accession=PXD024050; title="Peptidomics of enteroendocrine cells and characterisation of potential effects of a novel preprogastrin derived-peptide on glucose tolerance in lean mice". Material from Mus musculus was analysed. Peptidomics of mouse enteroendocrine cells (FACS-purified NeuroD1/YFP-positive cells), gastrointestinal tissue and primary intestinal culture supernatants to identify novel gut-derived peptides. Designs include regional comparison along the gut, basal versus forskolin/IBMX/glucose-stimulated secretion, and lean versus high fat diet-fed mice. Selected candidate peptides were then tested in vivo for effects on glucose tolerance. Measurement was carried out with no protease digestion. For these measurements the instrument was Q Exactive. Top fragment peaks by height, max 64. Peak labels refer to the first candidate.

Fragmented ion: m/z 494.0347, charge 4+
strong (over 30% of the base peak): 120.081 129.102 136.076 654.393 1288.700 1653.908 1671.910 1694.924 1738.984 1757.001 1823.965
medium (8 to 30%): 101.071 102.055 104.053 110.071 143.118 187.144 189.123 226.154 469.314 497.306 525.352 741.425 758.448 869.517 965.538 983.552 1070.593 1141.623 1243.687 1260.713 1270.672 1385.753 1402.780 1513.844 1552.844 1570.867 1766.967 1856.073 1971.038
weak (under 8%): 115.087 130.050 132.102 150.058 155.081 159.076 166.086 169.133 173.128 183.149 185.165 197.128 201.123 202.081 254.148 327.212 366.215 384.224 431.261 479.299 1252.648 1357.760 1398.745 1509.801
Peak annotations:
  189.123 y_2
  327.212 b_3
  525.352 b_5
  654.393 b_6
  741.425 b_7
  869.517 b_8
  983.552 b_9
  1070.593 b_10
  1141.623 b_11
  1288.700 b_12
  1385.753 b_13
  1513.844 b_14
  1570.867 b_15
  1671.910 b_16
  1552.844 b_15-H2O
  1653.908 b_16-H2O
  143.118 a_2
  1357.760 a_13
  159.076 SA internal
  202.081 NS internal
  226.154 PK internal
  384.224 PKGT internal
  497.306 PKGTI internal
  102.055 imm. E
  120.081 imm. F
Candidate: VARVVESKNSAFPKGTIVA - 0.99
Mods: none
Chemical formula: C88H149N25O26
Calculated monoisotopic mass: 1972.1106 Da
Precursor error: -0.4 ppm
Bond coverage: 14 of 18
Protein match: Prostaglandin reductase 1 (Ptgr1, Q91YR9)
Organism: Mus musculus
Measured neutral mass: 1972.110 Da